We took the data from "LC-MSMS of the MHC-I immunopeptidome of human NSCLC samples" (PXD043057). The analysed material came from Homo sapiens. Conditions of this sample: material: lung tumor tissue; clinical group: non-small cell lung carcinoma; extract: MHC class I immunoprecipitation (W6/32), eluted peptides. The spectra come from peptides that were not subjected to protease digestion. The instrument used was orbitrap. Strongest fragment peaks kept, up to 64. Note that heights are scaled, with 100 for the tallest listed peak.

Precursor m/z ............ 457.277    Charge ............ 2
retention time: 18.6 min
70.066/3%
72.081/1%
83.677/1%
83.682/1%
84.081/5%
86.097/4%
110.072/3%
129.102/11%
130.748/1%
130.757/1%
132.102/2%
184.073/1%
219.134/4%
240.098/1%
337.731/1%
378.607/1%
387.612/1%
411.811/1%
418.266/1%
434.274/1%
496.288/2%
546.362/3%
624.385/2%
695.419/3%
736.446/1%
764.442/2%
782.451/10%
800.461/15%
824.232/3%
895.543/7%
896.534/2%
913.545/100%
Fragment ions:
913.545  prec
782.451  b7
84.081  Imm-K-17
86.097  Imm-L/I
219.134  y2
695.419  b6
546.362  y5
764.442  b7-18
132.102  y1
624.385  b5
496.288  b4
418.266  y4
337.731  y6(2+)
240.098  b2
Top hit: [Gln->pyro-Glu]-QQKKKASL, confident, 99%
Calculated mass: 912.5393 Da; Intensity explained: 71%; Bonds covered: 6 of 7; Protein: Ubiquitin-associated protein 2-like (UBAP2L, Q14157); Residues: 487-494; Taxon: Homo sapiens; Precursor neutral mass: 912.539 Da; Residues whose order the peaks leave open: Q1-Q2